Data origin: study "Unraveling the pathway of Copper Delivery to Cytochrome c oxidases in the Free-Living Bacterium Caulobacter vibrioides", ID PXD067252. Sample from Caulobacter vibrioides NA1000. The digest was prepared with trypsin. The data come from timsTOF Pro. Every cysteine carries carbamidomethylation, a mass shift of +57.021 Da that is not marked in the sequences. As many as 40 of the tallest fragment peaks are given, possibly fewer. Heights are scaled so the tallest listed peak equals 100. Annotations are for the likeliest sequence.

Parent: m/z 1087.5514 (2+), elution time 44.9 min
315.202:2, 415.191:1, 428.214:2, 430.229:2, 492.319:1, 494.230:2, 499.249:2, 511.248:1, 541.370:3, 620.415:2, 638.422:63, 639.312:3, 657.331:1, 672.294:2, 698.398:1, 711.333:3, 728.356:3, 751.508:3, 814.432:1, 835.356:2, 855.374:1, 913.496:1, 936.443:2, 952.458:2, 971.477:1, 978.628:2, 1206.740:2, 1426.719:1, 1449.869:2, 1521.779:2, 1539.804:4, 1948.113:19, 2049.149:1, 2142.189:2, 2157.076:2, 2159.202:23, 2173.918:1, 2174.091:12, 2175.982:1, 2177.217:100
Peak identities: 315.202 -> y3, 415.191 -> b4, 430.229 -> y4, 672.294 -> b6, 814.432 -> y8, 835.356 -> b7, 913.496 -> y9, 2174.091 -> p
Suggested sequence: NAQTEQYVDLVVDGVIDPAK
Confidence: probable, 90%
Next best: -
Modified residues: none | Mass error: -0.9 ppm | Explained intensity: 8% | Bonds covered: 7 of 19 | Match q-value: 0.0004 | Organism: Caulobacter vibrioides | Observed mass: 2173.088 Da | Specificity: one end was not made by the enzyme | Residues whose order the peaks leave open: N1-T4, E5-Q6, V8-V11, D13-I16, P18-K20